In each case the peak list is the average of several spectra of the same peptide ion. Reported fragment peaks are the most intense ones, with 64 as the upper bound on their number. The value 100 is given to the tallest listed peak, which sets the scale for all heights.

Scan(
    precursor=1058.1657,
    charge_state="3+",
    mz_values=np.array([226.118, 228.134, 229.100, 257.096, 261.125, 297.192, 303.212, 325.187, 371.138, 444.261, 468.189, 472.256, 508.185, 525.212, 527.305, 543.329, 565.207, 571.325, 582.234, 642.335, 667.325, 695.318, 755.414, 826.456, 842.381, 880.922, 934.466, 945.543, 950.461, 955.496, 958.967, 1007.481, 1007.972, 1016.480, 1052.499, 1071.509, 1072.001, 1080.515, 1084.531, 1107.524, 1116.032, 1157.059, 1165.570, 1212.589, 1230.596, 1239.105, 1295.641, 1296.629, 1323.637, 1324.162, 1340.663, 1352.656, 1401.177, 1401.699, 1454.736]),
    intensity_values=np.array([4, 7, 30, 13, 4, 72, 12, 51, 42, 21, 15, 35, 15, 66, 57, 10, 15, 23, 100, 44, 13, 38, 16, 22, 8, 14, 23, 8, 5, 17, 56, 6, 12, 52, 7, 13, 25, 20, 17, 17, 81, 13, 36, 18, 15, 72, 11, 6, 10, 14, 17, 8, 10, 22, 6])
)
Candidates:
* C(+39.99)LN(+0.98)PGGIFVAQN(+0.98)GVC(+57.02)FLQQEEAIDSHRK, 0.99
Modifications: cyclised carbamidomethylation on C1, deamidation on N3, deamidation on N12 and carbamidomethylation on C15
Theoretical neutral mass: 3171.4754 Da
Share of listed intensity explained: 70%
Protein match: Polyamine aminopropyltransferase (speE, P09158)
Identified fragments:
- y19 2+, 1116.032
- y21 2+, 1239.105
- y4, 527.305
- y16 2+, 958.967
- y17 2+, 1016.480
- internal-PGGI, 325.187
- y5, 642.335
- y20 2+, 1165.570
- internal-PGGIF, 472.256
- a2, 229.100
- y18-NH3 2+, 1072.001
- y25 3+, 934.466
- internal-PGGIFV, 571.325
- y7, 826.456
- y25 2+ isotope, 1401.699
- y18 2+, 1080.515
- y10, 1212.589
- y19-NH3 2+, 1107.524
- y9, 1084.531
- y11, 1340.663
- y8, 955.496
- y6, 755.414
- b5-H2O, 508.185
- y21-NH3 2+, 1230.596
- b6-H2O, 565.207
- y14 2+, 880.922
- y23 2+, 1324.162
- b2, 257.096
- y20-NH3 2+, 1157.059
- y18-H2O 2+, 1071.509
- y2, 303.212
- y17-NH3 2+, 1007.972
- y22 2+, 1295.641
- y25 2+, 1401.177
- y11-NH3, 1323.637
- y24 2+, 1352.656
- internal-GGI, 228.134
- precursor-NH3 3+, 1052.499
- y17-H2O 2+, 1007.481
- y16-NH3 2+, 950.461

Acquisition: Origin (species): Escherichia coli. Fragmentation by HCD.